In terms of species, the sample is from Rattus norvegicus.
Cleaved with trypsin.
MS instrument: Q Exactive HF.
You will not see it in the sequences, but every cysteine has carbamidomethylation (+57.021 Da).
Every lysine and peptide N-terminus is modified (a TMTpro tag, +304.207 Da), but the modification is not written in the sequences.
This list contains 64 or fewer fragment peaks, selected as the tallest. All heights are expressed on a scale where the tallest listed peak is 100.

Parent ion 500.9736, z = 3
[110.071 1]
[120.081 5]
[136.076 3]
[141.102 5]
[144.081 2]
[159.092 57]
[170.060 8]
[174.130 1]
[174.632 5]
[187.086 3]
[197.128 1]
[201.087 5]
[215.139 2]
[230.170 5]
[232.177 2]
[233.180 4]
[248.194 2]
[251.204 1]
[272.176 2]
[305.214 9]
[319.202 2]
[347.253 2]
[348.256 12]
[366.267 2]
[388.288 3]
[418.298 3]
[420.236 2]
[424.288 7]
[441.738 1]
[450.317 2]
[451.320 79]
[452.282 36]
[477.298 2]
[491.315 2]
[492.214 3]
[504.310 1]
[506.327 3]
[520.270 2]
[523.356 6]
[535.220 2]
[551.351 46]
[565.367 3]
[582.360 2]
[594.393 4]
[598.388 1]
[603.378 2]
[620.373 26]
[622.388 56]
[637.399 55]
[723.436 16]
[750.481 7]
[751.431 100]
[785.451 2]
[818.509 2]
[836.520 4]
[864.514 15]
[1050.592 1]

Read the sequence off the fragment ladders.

From precursor m/z 500.9736 and charge 3+, the neutral mass comes to 1499.899 Da.

y ladder (C-terminus first), start = water + proton (19.018):
y1 451.320: +432.302 = K(+304.21)
y2 637.399: +186.079 = W
y3 750.481: +113.082 = L/I
Delta mass, final y ion to intact peptide (MH+): 750.43 = a gap that this step does not resolve

b ladder as read from the N-terminus, with a proton (1.007) as the base:
b1 452.282: +451.275 = F with the terminal +304.21
b2 551.351: +99.069 = V
b3 622.388: +71.037 = A
b4 751.431: +129.043 = E
b5 864.514: +113.083 = L/I
b6 1050.592: +186.078 = W
Whole peptide (MH+, less water) minus the last b ion: 432.30 = K(+304.21)

The peptide assignment is FVAELWK, for which the calculated mass is 1499.900 Da. The masses do not tell L from I, so that choice is not read from the ladders.

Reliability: 99%
Fragment assignments: b4 (751.43) | y1 (451.32) | immonium W (159.09) | b3 (622.39) | y2 (637.40) | b2 (551.35) | b1 (452.28) | y2-17 (620.37) | a4 (723.44) | b5 (864.51) | whole tag (305.21) | a1 (424.29) | y3 (750.48) | a2 (523.36) | immonium F (120.08) | internal AE (201.09) | a5 (836.52) | a3 (594.39) | y2^2 (319.20) | b6 (1050.59)